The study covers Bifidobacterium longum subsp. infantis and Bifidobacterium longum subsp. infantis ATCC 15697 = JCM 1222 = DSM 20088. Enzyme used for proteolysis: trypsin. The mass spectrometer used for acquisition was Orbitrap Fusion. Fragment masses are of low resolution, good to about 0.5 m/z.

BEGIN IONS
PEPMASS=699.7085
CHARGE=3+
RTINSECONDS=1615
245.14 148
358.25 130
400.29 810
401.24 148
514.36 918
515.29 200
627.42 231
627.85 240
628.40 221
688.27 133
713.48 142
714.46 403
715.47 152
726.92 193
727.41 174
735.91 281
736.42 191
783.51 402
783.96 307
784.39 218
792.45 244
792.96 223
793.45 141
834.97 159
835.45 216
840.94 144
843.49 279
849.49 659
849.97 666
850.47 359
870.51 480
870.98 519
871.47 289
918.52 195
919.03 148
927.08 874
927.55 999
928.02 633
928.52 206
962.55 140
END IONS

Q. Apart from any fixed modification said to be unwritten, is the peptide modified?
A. None.

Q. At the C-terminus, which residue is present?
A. Arginine, R.

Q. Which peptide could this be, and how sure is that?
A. MLIAQRPTLTEESLNPQR
Match probability: 0.99

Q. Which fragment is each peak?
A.
400.29 y3 +PQR
514.36 y4 +N
627.42 y5 +L
714.46 y6 +S
843.49 y7 +E
834.97 y14(2+)
870.51 y15(2+) +A
927.08 y16(2+) +I
245.14 b2 +ML
358.25 b3 +I
713.48 b6 +AQR
627.85 b11(2+)
735.91 b13(2+) +ES
849.49 b15(2+) +LN
726.92 b13-18(2+)
783.51 b14-18(2+)
792.45 b14(2+) or b7-18
401.24 y3 M+1
515.29 y4 M+1
715.47 y6 M+1

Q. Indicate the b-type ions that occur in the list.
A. b2, b3, b6, b11, b13 and b15.

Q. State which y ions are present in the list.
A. y3, y4, y5, y6, y7, y14, y15 and y16.